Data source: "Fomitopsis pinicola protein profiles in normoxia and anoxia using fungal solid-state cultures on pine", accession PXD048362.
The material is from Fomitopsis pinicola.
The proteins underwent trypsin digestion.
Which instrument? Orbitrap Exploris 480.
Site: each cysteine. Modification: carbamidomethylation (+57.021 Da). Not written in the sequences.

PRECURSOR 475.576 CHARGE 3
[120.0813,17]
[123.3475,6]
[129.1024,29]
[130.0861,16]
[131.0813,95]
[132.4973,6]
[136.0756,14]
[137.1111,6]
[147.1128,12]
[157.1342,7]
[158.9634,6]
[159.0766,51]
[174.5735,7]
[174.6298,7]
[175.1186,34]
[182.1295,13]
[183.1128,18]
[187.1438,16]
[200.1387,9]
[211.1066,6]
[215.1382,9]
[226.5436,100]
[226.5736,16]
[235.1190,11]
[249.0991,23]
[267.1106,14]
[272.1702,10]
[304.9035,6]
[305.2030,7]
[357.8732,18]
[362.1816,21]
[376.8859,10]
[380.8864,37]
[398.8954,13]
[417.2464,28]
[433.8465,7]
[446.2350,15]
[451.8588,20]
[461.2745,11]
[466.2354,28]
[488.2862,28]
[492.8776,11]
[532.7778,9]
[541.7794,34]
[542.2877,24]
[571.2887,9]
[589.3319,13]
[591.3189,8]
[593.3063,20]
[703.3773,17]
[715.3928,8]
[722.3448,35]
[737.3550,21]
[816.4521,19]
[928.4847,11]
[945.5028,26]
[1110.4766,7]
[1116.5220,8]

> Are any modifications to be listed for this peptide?
The answer is no.

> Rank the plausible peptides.
1. SASPHELNTALER (very high, 99%)

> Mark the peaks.
175.1186: y1
417.2464: y3
488.2862: y4
589.3319: y5
703.3773: y6
816.4521: y7
945.5028: y8
541.7794: y9++
159.0766: b2
722.3448: b7
928.4847: y8-NH3
532.7778: y9-H2O++
131.0813: a2

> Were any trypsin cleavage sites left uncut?
None were missed.

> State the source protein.
aldehyde dehydrogenase (NAD(+)) (FOMPIDRAFT_1037244, S8E0X2, Fomitopsis schrenkii), residues 71 to 83.